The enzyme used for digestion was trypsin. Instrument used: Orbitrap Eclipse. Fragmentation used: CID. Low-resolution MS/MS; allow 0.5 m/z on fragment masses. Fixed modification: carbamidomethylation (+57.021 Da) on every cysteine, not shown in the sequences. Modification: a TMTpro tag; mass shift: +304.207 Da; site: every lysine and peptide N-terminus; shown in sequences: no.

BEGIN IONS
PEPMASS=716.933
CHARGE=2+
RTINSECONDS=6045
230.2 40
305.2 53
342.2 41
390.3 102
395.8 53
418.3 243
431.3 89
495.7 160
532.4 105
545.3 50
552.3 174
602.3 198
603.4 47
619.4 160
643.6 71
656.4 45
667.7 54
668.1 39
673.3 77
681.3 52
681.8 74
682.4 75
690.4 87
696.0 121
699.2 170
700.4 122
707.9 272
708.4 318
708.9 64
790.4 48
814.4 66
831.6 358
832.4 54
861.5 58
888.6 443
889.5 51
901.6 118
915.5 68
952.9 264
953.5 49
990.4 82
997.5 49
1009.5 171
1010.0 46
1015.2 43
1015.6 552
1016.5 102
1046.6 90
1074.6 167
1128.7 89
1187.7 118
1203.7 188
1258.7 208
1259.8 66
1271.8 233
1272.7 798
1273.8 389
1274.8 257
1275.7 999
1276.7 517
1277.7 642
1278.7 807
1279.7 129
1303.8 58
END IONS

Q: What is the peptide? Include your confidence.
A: LNSVIGWLAR (prob. 99%)

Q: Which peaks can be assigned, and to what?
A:
ion	m/z
y9	1015.6
b6	888.6
b5	831.6
prec-H2O^2	707.9
b1	418.3
b9	1258.7
y5 or b3-NH3	602.3
b7	1074.6
b3	619.4
b8	1187.7
y8	901.6
b2	532.4
a1	390.3
y9 iso1	1016.5
a4	690.4
b9 iso1	1259.8
b6 iso1	889.5
y4	545.3
y9-H2O	997.5
y3-NH3	342.2